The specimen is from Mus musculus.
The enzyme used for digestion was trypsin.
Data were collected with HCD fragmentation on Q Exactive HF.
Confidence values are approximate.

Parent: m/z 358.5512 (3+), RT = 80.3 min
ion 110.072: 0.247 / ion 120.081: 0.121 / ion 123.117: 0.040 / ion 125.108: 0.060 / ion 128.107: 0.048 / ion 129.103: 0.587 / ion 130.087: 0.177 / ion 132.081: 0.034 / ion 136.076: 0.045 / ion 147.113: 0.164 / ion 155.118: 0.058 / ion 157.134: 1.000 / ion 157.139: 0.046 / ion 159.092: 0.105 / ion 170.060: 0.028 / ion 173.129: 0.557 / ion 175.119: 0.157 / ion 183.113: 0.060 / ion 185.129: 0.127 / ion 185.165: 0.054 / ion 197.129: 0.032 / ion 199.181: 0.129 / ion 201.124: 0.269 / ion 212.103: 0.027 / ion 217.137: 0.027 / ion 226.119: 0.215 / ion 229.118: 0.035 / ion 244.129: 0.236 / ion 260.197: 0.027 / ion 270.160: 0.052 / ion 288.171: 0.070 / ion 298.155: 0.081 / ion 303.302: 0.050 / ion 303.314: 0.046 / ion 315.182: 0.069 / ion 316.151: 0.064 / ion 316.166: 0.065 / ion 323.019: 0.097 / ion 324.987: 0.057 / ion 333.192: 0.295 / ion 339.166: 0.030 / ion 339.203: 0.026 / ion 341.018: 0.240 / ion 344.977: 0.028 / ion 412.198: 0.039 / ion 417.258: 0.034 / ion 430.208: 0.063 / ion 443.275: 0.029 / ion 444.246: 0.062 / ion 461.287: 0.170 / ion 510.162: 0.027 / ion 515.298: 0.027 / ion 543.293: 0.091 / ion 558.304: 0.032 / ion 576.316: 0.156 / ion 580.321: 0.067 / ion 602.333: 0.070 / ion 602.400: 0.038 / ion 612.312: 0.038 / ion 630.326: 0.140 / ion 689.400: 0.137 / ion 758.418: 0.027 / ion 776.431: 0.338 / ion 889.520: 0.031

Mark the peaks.
147.113	y1
333.192	y2
461.287	y3
576.316	y4
689.400	y5
776.431	y6
889.520	y7
185.129	b2
129.103	y1-H2O
130.087	y1-NH3
315.182	y2-H2O
316.166	y2-NH3
443.275	y3-H2O
558.304	y4-H2O
758.418	y6-H2O
157.134	a2
316.151	internal SLD
430.208	internal DKW
444.246	internal SLDK
543.293	internal LDKW
159.092	imm. W

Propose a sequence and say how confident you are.
AILSLDKWK [near certain]

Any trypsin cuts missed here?
After K7; 1 in total.

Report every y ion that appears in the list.
y1, y2, y3, y4, y5, y6 and y7.

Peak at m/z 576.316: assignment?
m/z 576.316 is due to y4, that is, the last 4 residues (DKWK), charge 1+.